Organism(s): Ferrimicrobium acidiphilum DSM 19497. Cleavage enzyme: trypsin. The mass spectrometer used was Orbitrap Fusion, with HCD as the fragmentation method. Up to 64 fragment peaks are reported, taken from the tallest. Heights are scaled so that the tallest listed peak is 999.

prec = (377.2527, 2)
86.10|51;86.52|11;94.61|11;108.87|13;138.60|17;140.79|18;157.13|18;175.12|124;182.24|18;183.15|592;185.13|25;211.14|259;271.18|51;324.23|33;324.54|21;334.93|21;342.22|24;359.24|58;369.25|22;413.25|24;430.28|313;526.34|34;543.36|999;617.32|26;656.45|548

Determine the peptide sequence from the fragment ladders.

At charge 2+, a precursor m/z of 377.2527 gives a neutral mass of 752.491 Da.

y ladder (C-terminus first), start = water + proton (19.018):
y1 175.12: +156.10 = R
y3 359.24: +184.12 = perhaps A + L/I (order unknown)
y4 430.28: +71.04 = A
y5 543.36: +113.08 = L/I
y6 656.45: +113.09 = L/I
MH+ minus the last y ion: 97.05 = P

b series, N-terminal end first, starting from the mass of a proton (1.007):
b2 211.14: +210.13 = perhaps L/I + P (order unknown)
b3 324.23: +113.09 = L/I

From these steps alone: PLLA[gap 184.12]R. L stands for leucine or isoleucine, which have the same mass.

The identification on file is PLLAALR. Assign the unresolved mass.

184.12 = AL (calculated 184.121)
Total: 752.491 Da calculated, 752.491 Da from the precursor.

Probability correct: 99%
Peaks accounted for:
| m/z | ion |
|---|---|
| 543.36 | y5 |
| 183.15 | a2 |
| 656.45 | y6 |
| 430.28 | y4 |
| 211.14 | b2 |
| 175.12 | y1 |
| 359.24 | y3 |
| 86.10 | Imm-L/I |
| 271.18 | y2-NH3 |
| 526.34 | y5-NH3 |
| 324.23 | b3 |
| 185.13 | LA internal |
| 342.22 | y3-NH3 |
| 413.25 | y4-NH3 |
| 369.25 | LLAA internal |
| 157.13 | LA-CO internal |